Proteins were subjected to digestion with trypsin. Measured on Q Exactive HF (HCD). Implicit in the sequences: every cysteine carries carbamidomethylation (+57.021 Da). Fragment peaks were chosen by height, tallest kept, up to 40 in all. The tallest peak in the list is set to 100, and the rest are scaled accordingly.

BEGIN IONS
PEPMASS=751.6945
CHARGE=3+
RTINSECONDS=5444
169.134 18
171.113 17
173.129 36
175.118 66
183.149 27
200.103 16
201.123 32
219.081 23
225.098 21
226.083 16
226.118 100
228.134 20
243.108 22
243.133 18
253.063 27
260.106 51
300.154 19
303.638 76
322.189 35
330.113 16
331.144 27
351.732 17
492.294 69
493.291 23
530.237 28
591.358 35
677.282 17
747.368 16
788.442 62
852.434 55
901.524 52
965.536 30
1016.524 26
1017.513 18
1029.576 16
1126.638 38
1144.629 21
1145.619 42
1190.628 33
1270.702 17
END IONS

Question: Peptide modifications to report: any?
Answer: Yes, the peptide carries oxidation on M6 and oxidation on M15.

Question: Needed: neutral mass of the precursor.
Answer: In daltons, 2252.062, from (m/z − 1.00728) × 3.

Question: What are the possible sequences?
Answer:
#1 MQAQAM(ox)LEGSPQLNM(ox)VGLFR (prob. 0.99)

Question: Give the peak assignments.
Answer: 492.294 is y4, 175.118 is y1, 788.442 is y7-CH4SO, 852.434 is y7, 901.524 is y8-CH4SO, 260.106 is b2, 1126.638 is y10-CH4SO, 322.189 is y2, 591.358 is y5, 1190.628 is y10, 965.536 is y8, 530.237 is b5, 331.144 is b3, 300.154 is LEG internal, 677.282 is b6, 1029.576 is y9-CH4SO

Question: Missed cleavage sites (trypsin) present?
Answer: No missed sites.

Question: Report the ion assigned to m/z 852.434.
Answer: That's y7 at m/z 852.434, in other words the last 7 residues (NMVGLFR), charge 1+.

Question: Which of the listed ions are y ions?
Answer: y1, y2, y4, y5, y7, y8 and y10.